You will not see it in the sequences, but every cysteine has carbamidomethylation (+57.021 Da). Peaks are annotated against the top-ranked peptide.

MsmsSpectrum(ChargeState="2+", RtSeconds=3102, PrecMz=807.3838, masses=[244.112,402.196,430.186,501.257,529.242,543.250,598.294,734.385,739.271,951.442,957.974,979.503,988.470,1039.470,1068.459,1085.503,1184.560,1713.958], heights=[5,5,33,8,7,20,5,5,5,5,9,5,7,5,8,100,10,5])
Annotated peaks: 988.470 = y9, 1085.503 = y10 +P, 543.250 = y10(2+), 1184.560 = y11 +V, 244.112 = b2 +GW, 430.186 = b3 +W, 402.196 = a3
Best candidate: GWWVPPEGEDNLSK (prob. 90%)
Elemental formula: C74H104N18O23
Calculated monoisotopic mass: 1612.7522 Da
Precursor error: +0.5 ppm
Bonds covered: 4 of 13
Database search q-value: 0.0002
Protein: HIG1 domain family member 1B (Higd1b, Q99JY6)
Protein's organism: Mus musculus
Residues the ladder does not order: G1-W2, P6-K14

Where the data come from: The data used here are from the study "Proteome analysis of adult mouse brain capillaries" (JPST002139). Sample from Mus musculus. Recorded for this sample: time: adult. Proteolysis was carried out with trypsin. Spectra were acquired on TripleTOF 5600.